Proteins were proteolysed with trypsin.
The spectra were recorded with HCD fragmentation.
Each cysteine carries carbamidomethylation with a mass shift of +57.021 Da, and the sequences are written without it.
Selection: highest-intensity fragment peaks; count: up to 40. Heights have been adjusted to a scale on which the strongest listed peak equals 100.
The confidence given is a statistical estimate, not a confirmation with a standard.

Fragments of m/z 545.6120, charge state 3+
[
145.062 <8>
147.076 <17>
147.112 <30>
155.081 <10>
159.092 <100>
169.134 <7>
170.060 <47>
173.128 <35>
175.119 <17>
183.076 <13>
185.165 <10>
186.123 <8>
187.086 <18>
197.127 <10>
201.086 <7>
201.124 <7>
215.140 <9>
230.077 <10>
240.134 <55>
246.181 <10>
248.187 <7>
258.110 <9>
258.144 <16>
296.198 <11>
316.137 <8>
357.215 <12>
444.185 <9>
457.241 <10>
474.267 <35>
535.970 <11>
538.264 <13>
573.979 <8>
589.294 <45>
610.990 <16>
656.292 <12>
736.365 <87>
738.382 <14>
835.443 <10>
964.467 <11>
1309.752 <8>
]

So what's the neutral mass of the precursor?
Neutral mass: 1633.814 Da; formula: (m/z − 1.00728) × 3.

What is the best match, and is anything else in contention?
GSIVWQEVFDNNVK
Confidence: 0.99

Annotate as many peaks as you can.
147.112 [y1] | 246.181 [y2] | 474.267 [y4] | 589.294 [y5] | 736.365 [y6] | 835.443 [y7] | 964.467 [y8] | 145.062 [b2] | 258.144 [b3] | 357.215 [b4] | 457.241 [y4-NH3] | 538.264 [y9-NH3^2+] | 240.134 [b3-H2O] | 173.128 [int(SI-CO)] | 201.124 [int(SI)] | 230.077 [int(DN)] | 258.110 [int(QE)] | 444.185 [int(WQE)] | 159.092 [immonium W]

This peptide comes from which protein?
Beta-hexosaminidase (HEXB, F6VE62), residues 382 to 395.

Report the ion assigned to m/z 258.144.
m/z 258.144: b3, the first 3 residues (GSI), charge 1+.